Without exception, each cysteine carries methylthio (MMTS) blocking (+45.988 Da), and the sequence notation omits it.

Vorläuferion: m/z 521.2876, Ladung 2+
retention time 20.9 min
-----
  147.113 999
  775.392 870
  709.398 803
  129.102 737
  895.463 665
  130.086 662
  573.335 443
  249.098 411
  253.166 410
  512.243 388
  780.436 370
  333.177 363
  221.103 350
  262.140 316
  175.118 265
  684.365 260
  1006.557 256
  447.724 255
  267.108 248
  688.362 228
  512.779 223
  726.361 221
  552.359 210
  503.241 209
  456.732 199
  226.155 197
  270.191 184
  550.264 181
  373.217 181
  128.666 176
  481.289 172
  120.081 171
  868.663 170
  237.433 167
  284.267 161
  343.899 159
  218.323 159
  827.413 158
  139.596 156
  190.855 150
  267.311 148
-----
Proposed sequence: IRPNVEADK
Confidence: 98%
Modified residues: none | Elemental formula: C44H76N14O15 | Calculated mass: 1040.5615 Da | Mass error: -0.8 ppm | Backbone bonds with an ion: 5 of 8 | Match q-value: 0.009 | Stretches of unproven order: I1-R2, P3-N4, V5-E6
What each peak is: 129.10 (y1-H2O), 130.09 (y1-NH3), 147.11 (y1), 253.17 (b2-NH3), 262.14 (y2), 270.19 (b2), 333.18 (y3), 481.29 (b4), 512.78 (prec-NH3(2+)), 709.40 (b6), 780.44 (b7), 895.46 (b8)

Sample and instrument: The analysed material came from Marchantia polymorpha. The proteins had been digested by trypsin. Fragmentation was carried out by HCD, with Orbitrap Exploris 480 as the instrument.